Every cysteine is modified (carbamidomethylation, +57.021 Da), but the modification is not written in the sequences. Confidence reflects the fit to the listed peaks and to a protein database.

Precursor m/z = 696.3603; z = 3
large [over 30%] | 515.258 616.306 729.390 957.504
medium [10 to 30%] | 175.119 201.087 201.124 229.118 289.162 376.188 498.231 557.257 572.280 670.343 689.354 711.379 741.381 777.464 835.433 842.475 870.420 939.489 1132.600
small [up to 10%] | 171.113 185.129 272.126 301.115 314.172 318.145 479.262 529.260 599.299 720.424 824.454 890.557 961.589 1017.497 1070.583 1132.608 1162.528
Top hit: AAEEGVLAEFLDLLTPENR (99%)
Modified residues: none
Backbone bonds with an ion: 13 of 18
Protein's organism: Streptomyces rimosus
Order not shown by the fragments: A1-E3, E4-V6, P16-E17
Ions assigned: 175.119 [y1], 185.129 [int. LA], 201.087 [int. AE], 201.124 [int. LD-CO], 229.118 [int. LD], 272.126 [b3], 289.162 [y2], 314.172 [int. LAE], 376.188 [int. FLD], 498.231 [y4-NH3], 515.258 [y4], 529.260 [a6], 557.257 [b6], 616.306 [y5], 670.343 [b7], 711.379 [y6-H2O], 729.390 [y6], 741.381 [b8], 842.475 [y7], 870.420 [b9], 939.489 [y8-H2O], 957.504 [y8], 1017.497 [b10], 1070.583 [y9]

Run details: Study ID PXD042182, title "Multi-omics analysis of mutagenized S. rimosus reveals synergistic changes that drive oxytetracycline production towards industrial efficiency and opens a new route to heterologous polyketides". The sample originates from Streptomyces rimosus subsp. rimosus. Conditions of this sample: material: cells. The digest was prepared with trypsin. The experiment used Q Exactive HF as its mass spectrometer. Charge deconvolution was applied to those fragments whose charge was readable.